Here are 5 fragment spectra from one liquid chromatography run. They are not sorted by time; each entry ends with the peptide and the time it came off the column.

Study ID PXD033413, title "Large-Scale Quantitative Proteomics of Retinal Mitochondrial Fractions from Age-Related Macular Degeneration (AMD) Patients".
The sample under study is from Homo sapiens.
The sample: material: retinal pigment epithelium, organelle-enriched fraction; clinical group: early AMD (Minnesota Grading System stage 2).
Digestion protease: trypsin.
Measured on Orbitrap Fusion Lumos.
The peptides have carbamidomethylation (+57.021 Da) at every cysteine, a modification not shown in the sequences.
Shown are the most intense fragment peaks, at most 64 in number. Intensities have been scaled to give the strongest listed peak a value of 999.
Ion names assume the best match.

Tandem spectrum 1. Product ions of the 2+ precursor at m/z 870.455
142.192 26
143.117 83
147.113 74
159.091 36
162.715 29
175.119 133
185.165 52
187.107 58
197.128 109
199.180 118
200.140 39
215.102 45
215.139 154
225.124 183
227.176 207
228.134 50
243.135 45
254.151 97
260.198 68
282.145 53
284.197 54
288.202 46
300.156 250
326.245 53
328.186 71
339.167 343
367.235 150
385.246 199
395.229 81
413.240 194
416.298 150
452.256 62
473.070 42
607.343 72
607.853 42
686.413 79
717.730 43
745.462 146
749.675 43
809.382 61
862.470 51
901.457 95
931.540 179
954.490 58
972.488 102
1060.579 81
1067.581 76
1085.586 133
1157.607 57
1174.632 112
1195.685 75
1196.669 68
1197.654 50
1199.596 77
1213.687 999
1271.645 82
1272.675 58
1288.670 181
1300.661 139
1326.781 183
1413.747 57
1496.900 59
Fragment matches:
159.091	Imm-W
175.119	y1
197.128	a2
225.124	b2
288.202	y2
339.167	b3
416.298	y3
452.256	b4
745.462	y6
809.382	b7
931.540	y7
1060.579	y8
1157.607	y9-NH3
1174.632	y9
1271.645	y10-NH3
1288.670	y10
Peptide call: (pyro)-QLNLNNEWTLDKLR, secure, 99%
tR = 113.9 min

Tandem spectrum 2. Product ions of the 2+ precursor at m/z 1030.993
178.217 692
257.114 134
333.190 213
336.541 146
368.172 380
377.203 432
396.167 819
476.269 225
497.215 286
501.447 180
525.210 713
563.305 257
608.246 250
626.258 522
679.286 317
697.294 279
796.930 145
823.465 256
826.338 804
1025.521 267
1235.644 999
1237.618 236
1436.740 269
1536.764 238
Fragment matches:
368.172	a3
377.203	y3
396.167	b3
476.269	y4
497.215	a4
525.210	b4
563.305	y5
608.246	b5-H2O
626.258	b5
679.286	b6-H2O
697.294	b6
823.465	y7
826.338	b7
1025.521	y9
1235.644	y11
1536.764	y14
Peptide call: (pyro)-QFHETAEPISDFLSVTEK, secure, 99%
tR = 128.5 min

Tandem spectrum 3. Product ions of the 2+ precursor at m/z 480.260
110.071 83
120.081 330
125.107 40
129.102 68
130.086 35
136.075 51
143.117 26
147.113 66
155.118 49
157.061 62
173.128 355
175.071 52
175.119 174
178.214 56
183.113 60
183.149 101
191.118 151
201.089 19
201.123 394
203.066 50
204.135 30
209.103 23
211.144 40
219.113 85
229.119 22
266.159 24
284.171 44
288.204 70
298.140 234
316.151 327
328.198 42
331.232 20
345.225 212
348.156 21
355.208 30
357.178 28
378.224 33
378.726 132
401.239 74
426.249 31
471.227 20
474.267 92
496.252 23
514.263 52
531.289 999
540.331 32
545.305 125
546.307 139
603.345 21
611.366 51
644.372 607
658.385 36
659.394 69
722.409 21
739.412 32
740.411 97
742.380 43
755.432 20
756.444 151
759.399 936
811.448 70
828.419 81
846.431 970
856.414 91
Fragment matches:
173.128	a2
175.071	internal SD-CO
175.119	y1
183.113	b2-H2O
201.123	b2
203.066	internal SD
229.119	internal DI
288.204	y2
298.140	b3-H2O
316.151	b3
328.198	y3-NH3
345.225	y3
357.178	internal IGEG
474.267	y4
514.263	y5-NH3
531.289	y5
644.372	y6
759.399	y7
828.419	y8-H2O
846.431	y8
Peptide call: LSDIGEGIR, secure, 99%
tR = 37.6 min

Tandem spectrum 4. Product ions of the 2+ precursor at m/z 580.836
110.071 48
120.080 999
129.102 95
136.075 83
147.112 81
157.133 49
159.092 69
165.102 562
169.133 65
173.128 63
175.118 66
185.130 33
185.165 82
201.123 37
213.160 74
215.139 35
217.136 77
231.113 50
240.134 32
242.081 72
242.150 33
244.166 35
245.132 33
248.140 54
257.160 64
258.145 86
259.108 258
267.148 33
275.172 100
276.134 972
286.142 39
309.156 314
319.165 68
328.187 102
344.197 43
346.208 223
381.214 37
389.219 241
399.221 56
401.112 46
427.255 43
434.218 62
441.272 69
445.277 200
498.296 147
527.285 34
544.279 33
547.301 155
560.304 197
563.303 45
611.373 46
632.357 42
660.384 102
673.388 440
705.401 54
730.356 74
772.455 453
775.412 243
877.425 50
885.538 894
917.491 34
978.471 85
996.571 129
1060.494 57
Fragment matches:
120.080	Imm-F
129.102	y1-H2O
147.112	y1
185.165	internal LV-CO
213.160	internal LV
242.150	internal QL
248.140	a2
257.160	y2-H2O
258.145	y2-NH3
259.108	b2-NH3
275.172	y2
276.134	b2
286.142	internal DVA
328.187	internal VLD
346.208	y3
389.219	b3
399.221	internal LDVA
427.255	internal VLDV
441.272	internal LVLD
445.277	y4
498.296	y9-H2O++
560.304	y5
673.388	y6
772.455	y7
885.538	y8
Peptide call: FQLVLDVAQK, secure, 99%
tR = 89.2 min

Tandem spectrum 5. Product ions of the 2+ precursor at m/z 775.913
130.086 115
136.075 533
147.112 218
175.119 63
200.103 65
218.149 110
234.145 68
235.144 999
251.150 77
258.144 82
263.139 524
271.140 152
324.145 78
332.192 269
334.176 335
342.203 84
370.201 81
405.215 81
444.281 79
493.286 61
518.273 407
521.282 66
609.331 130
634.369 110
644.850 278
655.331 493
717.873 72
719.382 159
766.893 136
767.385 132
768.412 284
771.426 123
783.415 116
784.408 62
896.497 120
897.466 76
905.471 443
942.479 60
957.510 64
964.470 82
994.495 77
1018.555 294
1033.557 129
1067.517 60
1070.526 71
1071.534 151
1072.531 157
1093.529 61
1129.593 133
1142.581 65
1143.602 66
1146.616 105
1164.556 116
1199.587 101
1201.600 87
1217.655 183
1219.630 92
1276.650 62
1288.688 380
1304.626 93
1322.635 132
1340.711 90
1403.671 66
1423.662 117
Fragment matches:
130.086	y1-NH3
136.075	Imm-Y
147.112	y1
200.103	internal AQ
235.144	a2
251.150	internal LH
258.144	y2-NH3
263.139	b2
271.140	internal AAQ
324.145	internal HW
332.192	y3
334.176	b3
405.215	b4
518.273	y4
609.331	y10++
644.850	y11++
655.331	y5
768.412	y6
783.415	b7
896.497	b8
905.471	y7
1018.555	y8
1033.557	b9
1129.593	y9-NH3
1146.616	y9
1217.655	y10
1219.630	b10
1276.650	b11
1288.688	y11
Peptide call: YVAAQLHLHWGQK, secure, 99%
tR = 47.4 min